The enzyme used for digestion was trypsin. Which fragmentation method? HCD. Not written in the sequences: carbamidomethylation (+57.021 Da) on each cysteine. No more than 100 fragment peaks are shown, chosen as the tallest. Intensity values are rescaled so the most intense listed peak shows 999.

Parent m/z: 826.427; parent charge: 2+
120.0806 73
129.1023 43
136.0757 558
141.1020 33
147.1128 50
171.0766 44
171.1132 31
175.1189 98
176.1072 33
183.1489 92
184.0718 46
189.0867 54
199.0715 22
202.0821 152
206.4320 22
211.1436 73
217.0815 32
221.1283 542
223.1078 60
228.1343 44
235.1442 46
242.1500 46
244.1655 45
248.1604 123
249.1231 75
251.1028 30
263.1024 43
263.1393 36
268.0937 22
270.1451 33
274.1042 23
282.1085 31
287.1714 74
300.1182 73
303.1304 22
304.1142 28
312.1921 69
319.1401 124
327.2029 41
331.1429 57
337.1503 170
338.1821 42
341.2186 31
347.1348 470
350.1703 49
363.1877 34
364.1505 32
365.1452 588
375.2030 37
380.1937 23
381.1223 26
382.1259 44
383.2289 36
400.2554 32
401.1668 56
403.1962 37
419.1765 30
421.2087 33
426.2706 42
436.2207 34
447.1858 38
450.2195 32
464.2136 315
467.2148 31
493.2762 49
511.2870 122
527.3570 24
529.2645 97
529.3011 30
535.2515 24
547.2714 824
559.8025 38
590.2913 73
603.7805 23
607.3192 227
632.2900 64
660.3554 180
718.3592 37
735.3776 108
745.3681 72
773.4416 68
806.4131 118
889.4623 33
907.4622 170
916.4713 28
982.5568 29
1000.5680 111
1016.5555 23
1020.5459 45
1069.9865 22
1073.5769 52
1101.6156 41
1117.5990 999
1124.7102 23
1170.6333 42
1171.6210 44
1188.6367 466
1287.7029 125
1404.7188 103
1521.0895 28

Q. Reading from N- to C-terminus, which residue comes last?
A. R (arginine).

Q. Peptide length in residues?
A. It contains 15 residues.

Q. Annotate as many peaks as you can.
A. 175.1189: y1 +R | 338.1821: y2 +Y | 607.3192: y5 +PAT | 735.3776: y6 +Q | 806.4131: y7 +A | 907.4622: y8 +T | 1020.5459: y9 +L | 1117.5990: y10 +P | 1188.6367: y11 +A | 1287.7029: y12 +V | 202.0821: b2 +[+43.0058]-AS | 365.1452: b3 +Y | 464.2136: b4 +V | 535.2515: b5 +A | 590.2913: y5-NH3 | 1170.6333: y11-H2O | 184.0718: b2-H2O | 347.1348: b3-H2O | 337.1503: a3 | 436.2207: a4 | 171.1132: internal VA | 183.1489: internal PL-CO | 211.1436: internal PL | 223.1078: internal SY-CO | 235.1442: internal YV-CO | 251.1028: internal SY | 263.1393: internal YV | 270.1451: internal PAT | 312.1921: internal PLT | 350.1703: internal SYV | 383.2289: internal APLT | 421.2087: internal SYVA | 511.2870: internal PLTAQ | 136.0757: immonium Y

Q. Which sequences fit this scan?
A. [+43.0058]-ASYVAPLTAQPATYR (confidence 0.99)